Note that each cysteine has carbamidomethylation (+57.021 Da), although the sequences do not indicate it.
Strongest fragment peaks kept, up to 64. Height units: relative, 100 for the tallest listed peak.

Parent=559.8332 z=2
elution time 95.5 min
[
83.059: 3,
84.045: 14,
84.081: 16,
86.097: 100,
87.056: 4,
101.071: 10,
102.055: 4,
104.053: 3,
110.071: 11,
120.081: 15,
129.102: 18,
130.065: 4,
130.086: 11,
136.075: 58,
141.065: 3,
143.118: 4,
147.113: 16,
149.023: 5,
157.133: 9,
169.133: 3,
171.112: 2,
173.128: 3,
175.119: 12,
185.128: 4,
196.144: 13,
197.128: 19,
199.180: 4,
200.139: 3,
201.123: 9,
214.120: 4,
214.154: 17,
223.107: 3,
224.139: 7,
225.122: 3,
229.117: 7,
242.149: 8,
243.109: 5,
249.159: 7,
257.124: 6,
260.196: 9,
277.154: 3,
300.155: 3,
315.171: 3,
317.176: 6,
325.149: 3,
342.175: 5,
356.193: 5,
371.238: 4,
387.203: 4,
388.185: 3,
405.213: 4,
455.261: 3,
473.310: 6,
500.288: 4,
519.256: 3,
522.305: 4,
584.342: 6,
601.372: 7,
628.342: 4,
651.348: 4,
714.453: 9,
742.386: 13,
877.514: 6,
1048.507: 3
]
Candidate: QLYLQNVLK (almost certain)
Modifications: none
Molecular formula: C52H87N13O14
Precursor mass error: +2.1 ppm
Explained intensity: 69%
Backbone bonds with an ion: 6 of 8
Measured neutral mass: 1117.652 Da
Order not shown by the fragments: Q1-L2, N6-V7
Peak identities:
- imm Q-NH3, 84.045
- imm K-NH3, 84.081
- imm L/I, 86.097
- imm N, 87.056
- a(1), 101.071
- y(1)-H2O, 129.102
- y(1)-NH3, 130.086
- imm Y, 136.075
- y(1), 147.113
- NV internal, 214.120
- a(2), 214.154
- b(2)-H2O, 224.139
- b(2)-NH3, 225.122
- b(2), 242.149
- QN internal, 243.109
- LY-CO internal, 249.159
- y(2), 260.196
- LY internal, 277.154
- QNV internal, 342.175
- LQN internal, 356.193
- b(3)-H2O, 387.203
- b(3)-NH3, 388.185
- b(3), 405.213
- LQNV internal, 455.261
- y(4), 473.310
- b(4)-H2O, 500.288
- YLQN internal, 519.256
- y(5)-NH3, 584.342
- y(5), 601.372
- b(5)-H2O, 628.342
- y(6), 714.453
- b(6)-H2O, 742.386
- y(7), 877.514

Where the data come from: Sample organism: Schistosoma mansoni. Sample conditions: material: male head; time: adult, 45 days after mouse infection; sex: male. Peptides were generated by digestion with trypsin.